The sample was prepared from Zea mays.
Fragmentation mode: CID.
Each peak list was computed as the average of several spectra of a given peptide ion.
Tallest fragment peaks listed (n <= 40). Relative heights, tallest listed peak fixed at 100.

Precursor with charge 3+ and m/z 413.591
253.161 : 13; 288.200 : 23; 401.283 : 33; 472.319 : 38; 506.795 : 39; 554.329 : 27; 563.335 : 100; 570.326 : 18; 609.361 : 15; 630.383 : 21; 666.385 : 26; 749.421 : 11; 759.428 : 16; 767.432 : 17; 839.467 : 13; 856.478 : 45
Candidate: ILRPEGTAIIR
Conf.: secure, 99%
Calculated mass: 1237.7507 Da; Matched intensity: 90%; Bond coverage: 9 of 10
Explained peaks:
y2: 288.20
y3: 401.28
y4: 472.32
y6: 630.38
y7: 759.43
y8: 856.48
y9 2+: 506.80
y10 2+: 563.34
b5: 609.36
b6: 666.39
b7: 767.43
y10-H2O 2+: 554.33
b7-H2O: 749.42